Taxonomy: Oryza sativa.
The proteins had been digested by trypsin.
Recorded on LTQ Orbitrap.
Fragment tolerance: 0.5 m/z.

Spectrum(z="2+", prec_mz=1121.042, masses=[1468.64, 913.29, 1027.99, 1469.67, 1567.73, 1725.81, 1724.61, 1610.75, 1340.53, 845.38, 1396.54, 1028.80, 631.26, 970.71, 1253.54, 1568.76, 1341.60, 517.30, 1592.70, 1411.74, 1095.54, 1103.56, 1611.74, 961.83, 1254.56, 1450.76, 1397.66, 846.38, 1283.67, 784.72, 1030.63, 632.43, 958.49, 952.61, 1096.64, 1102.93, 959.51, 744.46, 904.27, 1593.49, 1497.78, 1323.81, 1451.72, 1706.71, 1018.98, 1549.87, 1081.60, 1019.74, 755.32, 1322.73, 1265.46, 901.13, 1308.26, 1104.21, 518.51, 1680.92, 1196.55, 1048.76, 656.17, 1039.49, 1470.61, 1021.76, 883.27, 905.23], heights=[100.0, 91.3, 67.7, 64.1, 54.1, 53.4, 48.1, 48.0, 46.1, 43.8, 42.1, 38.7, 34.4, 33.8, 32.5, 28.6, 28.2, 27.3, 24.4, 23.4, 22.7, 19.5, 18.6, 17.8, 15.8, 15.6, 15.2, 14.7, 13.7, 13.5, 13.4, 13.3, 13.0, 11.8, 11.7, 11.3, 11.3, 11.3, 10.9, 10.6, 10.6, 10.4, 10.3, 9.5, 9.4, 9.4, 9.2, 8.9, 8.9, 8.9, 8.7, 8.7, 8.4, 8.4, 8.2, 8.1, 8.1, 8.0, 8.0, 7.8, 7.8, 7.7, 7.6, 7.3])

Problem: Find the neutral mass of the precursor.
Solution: 2240.069 Da, where the mass equals 2 times (m/z − 1.00728).

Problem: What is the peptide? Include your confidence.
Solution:
* ADDDGSIVGASGTHLTINPSWK [very strong]

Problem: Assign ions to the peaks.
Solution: 1468.64 -> y14 | 913.29 -> y18²⁺ | 1027.99 -> y20²⁺ | 1469.67 -> y14 isotope | 1567.73 -> y15 | 1724.61 -> b18 | 1610.75 -> b17 | 1340.53 -> y12 | 845.38 -> y7 | 1396.54 -> b15 | 631.26 -> y5 | 970.71 -> y19²⁺ | 1253.54 -> y11 | 1568.76 -> y15 isotope | 1341.60 -> y12 isotope | 517.30 -> y4 | 1592.70 -> b17-H2O | 1411.74 -> y13 | 1095.54 -> y9 | 1611.74 -> b17 isotope | 1254.56 -> y11 isotope | 1397.66 -> b15 isotope | 846.38 -> y7 isotope | 632.43 -> y5 isotope | 958.49 -> y8 | 1096.64 -> y9 isotope | 744.46 -> y6 | 1706.71 -> b18-H2O | 755.32 -> b8-H2O | 1265.46 -> b14-H2O | 1680.92 -> y16 | 1196.55 -> y10 | 656.17 -> b7-H2O | 883.27 -> b10-H2O

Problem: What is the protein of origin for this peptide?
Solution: Tripeptidyl-peptidase 2 (TPP2, Q6ESI7), residues 166 to 187 (not unique: other genes encoding it, 2).

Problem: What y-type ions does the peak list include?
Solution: y4, y5, y6, y7, y8, y9, y10, y11, y12, y13, y14, y15, y16, y18, y19 and y20.

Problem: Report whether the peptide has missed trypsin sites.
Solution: None present.

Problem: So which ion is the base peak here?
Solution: m/z 1468.64: y14, the last 14 residues (GASGTHLTINPSWK), charge 1+.